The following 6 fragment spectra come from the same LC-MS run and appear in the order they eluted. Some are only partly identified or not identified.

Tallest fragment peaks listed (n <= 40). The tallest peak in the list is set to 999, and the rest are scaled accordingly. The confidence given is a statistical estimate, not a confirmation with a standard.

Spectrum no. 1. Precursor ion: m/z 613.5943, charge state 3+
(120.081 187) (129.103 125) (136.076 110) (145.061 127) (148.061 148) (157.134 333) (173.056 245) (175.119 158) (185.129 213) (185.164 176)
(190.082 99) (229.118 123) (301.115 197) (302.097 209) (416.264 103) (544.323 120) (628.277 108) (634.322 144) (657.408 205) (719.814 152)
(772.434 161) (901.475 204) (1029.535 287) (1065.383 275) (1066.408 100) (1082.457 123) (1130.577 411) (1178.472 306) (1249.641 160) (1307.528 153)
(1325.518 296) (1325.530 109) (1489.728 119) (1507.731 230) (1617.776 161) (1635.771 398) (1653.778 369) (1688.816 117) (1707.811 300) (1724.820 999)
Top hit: DGQ[Deamidated]VIN[Deamidated]ETSQHHDDLE
P(correct): 50%
Other contenders: DGQ[Deamidated]VINETSQ[Deamidated]HHDDLE, probability 20%; other, probability 30%
The fragments leave the site open.
Explained peaks, assuming the first: y1 (148.06) | y11 (1325.52) | y12++ (719.81) | b2 (173.06) | b3 (302.10) | y11-H2O (1307.53) | a2 (145.06)

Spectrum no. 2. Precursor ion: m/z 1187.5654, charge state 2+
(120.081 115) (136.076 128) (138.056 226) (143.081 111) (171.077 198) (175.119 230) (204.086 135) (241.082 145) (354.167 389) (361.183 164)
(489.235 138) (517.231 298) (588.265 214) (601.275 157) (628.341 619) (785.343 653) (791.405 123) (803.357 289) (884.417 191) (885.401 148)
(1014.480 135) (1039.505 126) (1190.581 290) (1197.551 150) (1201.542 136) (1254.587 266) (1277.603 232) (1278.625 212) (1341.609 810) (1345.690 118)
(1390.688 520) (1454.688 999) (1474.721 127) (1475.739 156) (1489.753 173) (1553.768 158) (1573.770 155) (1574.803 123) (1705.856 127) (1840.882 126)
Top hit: KDLYAN[Deamidated]N[Deamidated]VLSGGTTM[Oxidation]YPGIADR
P(correct): 80%
Other contenders: other, probability 20%
Explained peaks: y1 (175.12) | y3 (361.18) | y6 (628.34) | y7 (791.41) | y11 (1197.55) | y12 (1254.59) | y13 (1341.61) | y14 (1454.69) | y15 (1553.77) | y12-CH4SO (1190.58) | y14-CH4SO (1390.69) | b7-H2O (803.36) | imm Y (136.08)

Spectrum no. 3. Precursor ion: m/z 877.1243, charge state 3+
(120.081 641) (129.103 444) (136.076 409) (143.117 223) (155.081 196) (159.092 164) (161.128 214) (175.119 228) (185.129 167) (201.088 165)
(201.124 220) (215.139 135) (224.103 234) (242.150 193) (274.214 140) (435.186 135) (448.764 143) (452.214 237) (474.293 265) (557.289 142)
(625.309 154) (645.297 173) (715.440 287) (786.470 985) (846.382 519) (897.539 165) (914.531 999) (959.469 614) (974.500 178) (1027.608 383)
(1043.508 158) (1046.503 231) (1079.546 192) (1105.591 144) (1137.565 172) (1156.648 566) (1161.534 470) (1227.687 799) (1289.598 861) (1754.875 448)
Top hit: no reliable match

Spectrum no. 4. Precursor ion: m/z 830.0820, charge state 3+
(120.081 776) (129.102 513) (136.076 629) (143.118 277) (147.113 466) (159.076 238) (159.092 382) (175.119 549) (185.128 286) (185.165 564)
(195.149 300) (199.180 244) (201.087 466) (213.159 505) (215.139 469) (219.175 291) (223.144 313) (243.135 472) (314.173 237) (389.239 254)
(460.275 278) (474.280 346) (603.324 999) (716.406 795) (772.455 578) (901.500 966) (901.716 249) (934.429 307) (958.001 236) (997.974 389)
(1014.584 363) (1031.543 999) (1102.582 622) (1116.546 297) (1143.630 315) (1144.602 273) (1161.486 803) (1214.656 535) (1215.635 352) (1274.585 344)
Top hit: LEGDSTDLSDQIAELQ[Deamidated]AQIAELK
P(correct): 90%
Other contenders: none
Theoretical neutral mass: 2487.2228 Da | Bond coverage: 10 of 22 | Protein match: Myosin-9 (MYH9, P35579) | Residues the ladder does not order: L1-E2, G3-Q11, A17-I19, E21-L22
Explained peaks: y1 (147.11) | y3 (389.24) | y4 (460.28) | y7 (772.46) | y8 (901.50) | y9 (1014.58) | y10 (1143.63) | y11 (1214.66) | b2 (243.14) | b11 (1161.49) | b12 (1274.59) | y1-H2O (129.10) | a2 (215.14) | int. IAE (314.17)

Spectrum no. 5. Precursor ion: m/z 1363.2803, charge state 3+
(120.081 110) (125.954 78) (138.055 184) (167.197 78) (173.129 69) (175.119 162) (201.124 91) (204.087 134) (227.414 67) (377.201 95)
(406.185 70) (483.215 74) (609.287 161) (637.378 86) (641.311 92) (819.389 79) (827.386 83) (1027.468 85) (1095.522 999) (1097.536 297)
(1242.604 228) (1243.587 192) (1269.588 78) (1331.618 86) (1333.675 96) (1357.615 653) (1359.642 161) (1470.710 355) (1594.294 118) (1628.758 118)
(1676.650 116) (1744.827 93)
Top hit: SLGQNPTEAELQDM[Oxidation]IN[Deamidated]EVDADGNGTIDFPEFLTMMAR selected as M+1
P(correct): 40%
Other contenders: SLGQNPTEAELQ[Deamidated]DM[Oxidation]INEVDADGNGTIDFPEFLTMMAR selected as M+1, probability 40%; other, probability 20%
Explained peaks, assuming the first: y1 (175.12) | y3 (377.20) | y5 (609.29) | y9 (1095.52) | y10 (1242.60) | y11 (1357.62) | y12 (1470.71) | y14 (1628.76) | b2 (201.12) | b8 (827.39) | b10 (1027.47) | b5-NH3 (483.22) | a2 (173.13) | int. PTEAEL (641.31) | imm F (120.08)

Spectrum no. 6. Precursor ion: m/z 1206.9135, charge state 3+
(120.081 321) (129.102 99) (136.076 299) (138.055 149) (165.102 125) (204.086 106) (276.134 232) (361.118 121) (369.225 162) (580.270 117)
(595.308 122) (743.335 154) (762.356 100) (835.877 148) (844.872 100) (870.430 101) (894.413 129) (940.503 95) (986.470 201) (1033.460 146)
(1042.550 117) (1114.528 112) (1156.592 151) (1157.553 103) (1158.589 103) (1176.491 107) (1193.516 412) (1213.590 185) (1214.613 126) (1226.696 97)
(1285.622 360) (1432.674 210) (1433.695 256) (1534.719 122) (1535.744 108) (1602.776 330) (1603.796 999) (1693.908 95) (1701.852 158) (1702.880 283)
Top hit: EGILNDDIYC[Carbamidomethyl]PPETAVLLASYAVQSK[Formyl]YGDFNK
P(correct): 40%
Other contenders: other, probability 60%
Explained peaks: y5 (580.27) | y6 (743.34) | y8 (986.47) | y9 (1114.53) | y10 (1213.59) | y13 (1534.72) | b8 (870.43) | b10 (1193.52) | y1-H2O (129.10) | y21-NH3++ (1156.59) | b10-NH3 (1176.49) | int. PPETAV (595.31) | imm F (120.08) | imm Y (136.08)

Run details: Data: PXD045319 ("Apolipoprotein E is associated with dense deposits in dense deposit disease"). Taxonomy: Homo sapiens. Experimental condition: material: laser-microdissected glomeruli (FFPE kidney biopsy). The digest was prepared with trypsin.